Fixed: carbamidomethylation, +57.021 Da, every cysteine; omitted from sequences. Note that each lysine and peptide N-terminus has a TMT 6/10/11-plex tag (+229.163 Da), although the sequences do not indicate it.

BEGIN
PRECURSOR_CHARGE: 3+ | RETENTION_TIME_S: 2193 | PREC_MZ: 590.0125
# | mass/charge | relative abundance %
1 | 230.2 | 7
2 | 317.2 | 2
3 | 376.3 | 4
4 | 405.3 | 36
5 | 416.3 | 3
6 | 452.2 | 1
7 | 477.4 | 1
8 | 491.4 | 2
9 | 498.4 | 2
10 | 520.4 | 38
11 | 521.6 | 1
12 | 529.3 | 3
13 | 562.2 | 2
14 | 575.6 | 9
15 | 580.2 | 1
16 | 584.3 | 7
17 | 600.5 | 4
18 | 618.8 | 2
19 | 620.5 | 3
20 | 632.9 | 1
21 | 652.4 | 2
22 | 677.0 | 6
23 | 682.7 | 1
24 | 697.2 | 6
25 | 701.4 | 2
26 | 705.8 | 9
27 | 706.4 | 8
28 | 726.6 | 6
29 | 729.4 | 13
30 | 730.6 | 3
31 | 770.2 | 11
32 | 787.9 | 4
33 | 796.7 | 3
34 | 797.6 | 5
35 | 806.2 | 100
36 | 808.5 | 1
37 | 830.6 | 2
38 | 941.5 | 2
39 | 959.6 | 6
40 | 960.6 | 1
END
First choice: SVLAETEGILQK with a sodium ion in place of a proton (+21.982 Da); the site is not settled - very likely, 90%
Protein match: Kinectin (KTN1, Q86UP2)
Fragment assignments: [(317.2, "b1"), (376.3, "y1"), (416.3, "b2"), (520.4, "y7²⁺"), (529.3, "b3"), (620.5, "y9²⁺"), (677.0, "y10²⁺"), (697.2, "b11²⁺"), (726.6, "y11²⁺"), (729.4, "b5")]

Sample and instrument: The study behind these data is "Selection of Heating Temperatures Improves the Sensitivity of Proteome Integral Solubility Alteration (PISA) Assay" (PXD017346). Sample from Homo sapiens. Conditions of this sample: material: cell line lysate. Proteins were proteolysed with trypsin. Instrument used: Orbitrap Fusion. Fragmentation used: CID. Fragment masses are of low resolution, good to about 0.5 m/z.